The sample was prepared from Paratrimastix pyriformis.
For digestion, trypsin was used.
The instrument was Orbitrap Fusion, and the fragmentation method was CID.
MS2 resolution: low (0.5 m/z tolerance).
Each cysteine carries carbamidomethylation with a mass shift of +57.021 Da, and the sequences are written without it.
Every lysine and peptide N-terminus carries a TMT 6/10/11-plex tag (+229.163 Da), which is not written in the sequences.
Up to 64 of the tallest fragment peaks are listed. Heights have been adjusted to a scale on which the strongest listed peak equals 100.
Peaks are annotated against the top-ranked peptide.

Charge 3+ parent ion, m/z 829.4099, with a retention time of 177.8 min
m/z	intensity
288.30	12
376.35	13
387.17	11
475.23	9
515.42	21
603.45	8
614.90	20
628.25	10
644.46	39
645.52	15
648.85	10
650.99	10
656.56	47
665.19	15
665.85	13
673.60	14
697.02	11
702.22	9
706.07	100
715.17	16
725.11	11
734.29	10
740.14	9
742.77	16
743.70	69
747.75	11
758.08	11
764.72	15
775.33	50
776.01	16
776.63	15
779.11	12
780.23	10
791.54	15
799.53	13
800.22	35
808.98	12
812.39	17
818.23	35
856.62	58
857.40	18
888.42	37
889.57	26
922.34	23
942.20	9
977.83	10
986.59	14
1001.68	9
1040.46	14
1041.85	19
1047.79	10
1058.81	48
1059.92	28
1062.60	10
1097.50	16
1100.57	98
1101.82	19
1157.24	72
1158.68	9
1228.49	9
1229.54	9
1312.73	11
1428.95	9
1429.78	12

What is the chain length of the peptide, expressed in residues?
19 residues.

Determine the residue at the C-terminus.
Arginine, written R.

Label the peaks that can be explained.
288.30 y2 +LR; 387.17 y3 +V; 515.42 y4 +Q; 644.46 y5 +E; 775.33 y6 +M; 888.42 y7 +L; 1001.68 y8 +L; 1058.81 y9 +G; 1040.46 b6; 1097.50 b7 +G; 1228.49 b8 +M; 665.19 b9^2 +T; 743.70 b11^2 +VG; 800.22 b12^2 +L; 856.62 b13^2 +L; 922.34 b14^2 +M; 986.59 b15^2 +E; 656.56 b9-H2O^2; 706.07 b10-H2O^2; 715.17 b10^2 or y13-H2O^2; 645.52 y5 isotope; 889.57 y7 isotope; 1059.92 y9 isotope

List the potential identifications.
* VCCDFEGMTVGLLMEQVLR	near certain, 99%

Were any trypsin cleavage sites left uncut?
None were missed.

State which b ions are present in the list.
b6, b7, b8, b9, b11, b12, b13, b14 and b15.

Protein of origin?
SUMO-activating enzyme subunit uba-2 (PAPYR_766, A0ABQ8UUE8), residues 940 to 958.